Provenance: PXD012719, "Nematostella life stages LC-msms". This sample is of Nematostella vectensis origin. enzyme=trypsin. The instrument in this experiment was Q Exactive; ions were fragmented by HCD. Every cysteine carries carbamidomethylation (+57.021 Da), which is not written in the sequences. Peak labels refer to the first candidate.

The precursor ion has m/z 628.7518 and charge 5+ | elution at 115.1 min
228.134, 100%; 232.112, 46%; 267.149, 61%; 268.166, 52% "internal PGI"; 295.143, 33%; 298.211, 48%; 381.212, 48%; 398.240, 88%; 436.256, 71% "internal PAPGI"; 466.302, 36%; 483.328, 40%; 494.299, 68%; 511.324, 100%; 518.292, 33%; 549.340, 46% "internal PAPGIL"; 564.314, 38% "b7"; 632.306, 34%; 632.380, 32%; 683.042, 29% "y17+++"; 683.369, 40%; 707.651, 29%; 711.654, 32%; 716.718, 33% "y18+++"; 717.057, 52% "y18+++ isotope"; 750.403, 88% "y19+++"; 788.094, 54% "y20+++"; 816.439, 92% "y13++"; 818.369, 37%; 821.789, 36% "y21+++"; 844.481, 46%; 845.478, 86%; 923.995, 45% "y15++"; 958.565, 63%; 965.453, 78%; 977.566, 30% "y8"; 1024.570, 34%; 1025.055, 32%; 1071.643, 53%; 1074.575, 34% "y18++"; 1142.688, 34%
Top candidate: GAPAPGILTLTTSLSKPFCHLDKYPTLLK
Confidence: 0.90
Other candidates: none found
Modifications: only the fixed ones
Molecular formula: C145H235N35O40S
Monoisotopic mass: 3138.7151 Da
Explained intensity: 34%
Backbone bonds with an ion: 9 of 28
Source protein: Rho guanine nucleotide exchange factor 7 (NEMVEDRAFT_v1g245940, A7SKW6)
Organism: Nematostella vectensis
Precursor neutral mass: 3138.723 Da